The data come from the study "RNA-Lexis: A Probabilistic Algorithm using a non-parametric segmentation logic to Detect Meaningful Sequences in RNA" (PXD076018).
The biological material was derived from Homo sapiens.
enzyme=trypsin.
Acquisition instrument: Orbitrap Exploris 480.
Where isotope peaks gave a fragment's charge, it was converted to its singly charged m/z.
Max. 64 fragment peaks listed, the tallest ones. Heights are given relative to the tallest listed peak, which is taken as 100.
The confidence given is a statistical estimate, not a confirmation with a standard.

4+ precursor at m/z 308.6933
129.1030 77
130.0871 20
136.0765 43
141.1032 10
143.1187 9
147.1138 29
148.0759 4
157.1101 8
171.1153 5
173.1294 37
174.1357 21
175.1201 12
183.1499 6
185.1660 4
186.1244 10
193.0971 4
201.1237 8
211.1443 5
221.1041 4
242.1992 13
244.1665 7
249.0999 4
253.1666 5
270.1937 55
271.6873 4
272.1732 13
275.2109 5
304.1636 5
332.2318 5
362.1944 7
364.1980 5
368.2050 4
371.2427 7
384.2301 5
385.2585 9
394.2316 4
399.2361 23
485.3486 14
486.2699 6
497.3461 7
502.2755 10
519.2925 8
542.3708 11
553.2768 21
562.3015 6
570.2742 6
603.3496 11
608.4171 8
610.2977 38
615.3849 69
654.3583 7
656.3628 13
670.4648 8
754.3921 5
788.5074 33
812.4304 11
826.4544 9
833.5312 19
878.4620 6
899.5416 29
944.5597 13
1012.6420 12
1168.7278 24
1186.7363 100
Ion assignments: y1 at 147.11; y2 at 332.23; y4 at 542.37; y4^2 at 271.69; y5 at 670.46; y6 at 833.53; b2 at 270.19; b3 at 399.24; b4 at 562.30; b6^2 at 394.23; y1-18 at 129.10; y1-17 at 130.09; y7-18 at 944.56; b2-17 at 253.17; a2 at 242.20; a3 at 371.24; imm. Y at 136.08
Putative peptide: RLEYKPIK[+57.0215]K
Confidence in the match: 0.65
Competing matches: RLEYK[+57.0215]PIKK (confidence 0.05)
The site of the modification is ambiguous.
Measured neutral mass: 1230.744 Da